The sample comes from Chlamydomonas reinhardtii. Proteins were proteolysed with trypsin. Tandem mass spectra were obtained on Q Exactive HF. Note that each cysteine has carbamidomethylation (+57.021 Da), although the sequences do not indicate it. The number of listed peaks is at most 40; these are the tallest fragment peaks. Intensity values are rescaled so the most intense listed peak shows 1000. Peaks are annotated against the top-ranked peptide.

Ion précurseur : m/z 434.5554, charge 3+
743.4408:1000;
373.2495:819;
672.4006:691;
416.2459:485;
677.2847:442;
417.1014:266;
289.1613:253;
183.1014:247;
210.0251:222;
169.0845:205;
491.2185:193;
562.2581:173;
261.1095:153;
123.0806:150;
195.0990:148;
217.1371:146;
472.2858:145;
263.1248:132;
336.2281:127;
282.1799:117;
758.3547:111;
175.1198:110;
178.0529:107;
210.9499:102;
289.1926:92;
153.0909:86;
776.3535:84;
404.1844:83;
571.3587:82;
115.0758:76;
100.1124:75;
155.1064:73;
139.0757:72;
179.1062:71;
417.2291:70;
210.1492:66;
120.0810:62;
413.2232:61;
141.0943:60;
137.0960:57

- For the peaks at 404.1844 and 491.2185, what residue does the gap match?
  The distance between the peaks is 87.0341, which fits the residue mass of serine (S), 87.0320.

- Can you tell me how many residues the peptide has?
  Residue count: 12.

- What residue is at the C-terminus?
  R, arginine.

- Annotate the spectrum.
  175.1198 is y1+ +R, 289.1613 is y2+ +N, 404.1844 is y3+ +D, 491.2185 is y4+ +S, 562.2581 is y5+ +A, 677.2847 is y6+ +D, 776.3535 is y7+ +V, 413.2232 is b4+, 758.3547 is y7-H2O+, 217.1371 is a2+, 282.1799 is internal LPA

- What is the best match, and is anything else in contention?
  MLPAIVDASDNR
Confidence: 99%
Competing matches: none found

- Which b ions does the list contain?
  b4.